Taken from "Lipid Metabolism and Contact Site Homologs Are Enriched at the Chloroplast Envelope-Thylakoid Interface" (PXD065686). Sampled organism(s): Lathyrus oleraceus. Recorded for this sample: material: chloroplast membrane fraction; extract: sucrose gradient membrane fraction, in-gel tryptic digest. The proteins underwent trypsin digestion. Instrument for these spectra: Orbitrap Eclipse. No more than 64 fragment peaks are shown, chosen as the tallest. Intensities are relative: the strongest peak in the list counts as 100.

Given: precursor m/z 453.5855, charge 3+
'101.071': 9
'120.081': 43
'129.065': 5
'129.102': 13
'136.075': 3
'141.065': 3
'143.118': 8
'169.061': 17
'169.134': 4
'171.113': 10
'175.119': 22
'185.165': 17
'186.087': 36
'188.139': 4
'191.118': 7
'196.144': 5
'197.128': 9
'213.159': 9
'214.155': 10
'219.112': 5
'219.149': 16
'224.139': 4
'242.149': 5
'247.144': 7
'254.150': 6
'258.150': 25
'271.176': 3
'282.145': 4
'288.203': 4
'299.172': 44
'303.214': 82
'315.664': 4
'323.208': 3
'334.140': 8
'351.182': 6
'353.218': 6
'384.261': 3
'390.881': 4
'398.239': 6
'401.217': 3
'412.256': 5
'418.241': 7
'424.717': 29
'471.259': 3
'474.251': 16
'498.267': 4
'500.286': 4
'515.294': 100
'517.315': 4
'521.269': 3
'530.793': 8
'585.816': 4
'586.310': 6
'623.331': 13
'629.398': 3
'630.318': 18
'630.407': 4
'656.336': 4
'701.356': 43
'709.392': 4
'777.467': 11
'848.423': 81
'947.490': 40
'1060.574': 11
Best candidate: LGQIVFADPDKR - 99%
Modifications: none | Molecular formula: C61H99N17O18 | Intensity explained: 86% | Backbone bonds with an ion: 11 of 11 | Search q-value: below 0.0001 | Neutral mass: 1357.735 Da | Residues whose order the peaks leave open: none
Matched peaks: 515.294: y4+ | 303.214: y2+ | 848.423: y7+ | 299.172: b3+ | 701.356: y6+ | 120.081: imm F | 947.490: y8+ | 186.087: int. GQ | 424.717: y7++ | 258.150: y4++ | 175.119: y1+ | 630.318: y5+ | 185.165: int. IV-CO | 474.251: y8++ | 219.149: int. VF-CO | 623.331: y11++ | 1060.574: y9+ | 171.113: b2+ | 214.155: int. QI-CO | 213.159: int. IV | 101.071: imm Q | 530.793: y9++ | 334.140: int. FAD | 143.118: a2+ | 191.118: int. FA-CO | 418.241: y3+ | 247.144: int. VF | 351.182: y6++ | 398.239: int. GQIV | 586.310: y10-NH3++ | 219.112: int. FA | 242.149: int. QI | 412.256: b4+ | 585.816: y10-H2O++ | 315.664: y5++ | 498.267: y4-NH3+ | 282.145: b3-NH3+ | 384.261: a4+ | 271.176: a3+ | 401.217: y3-NH3+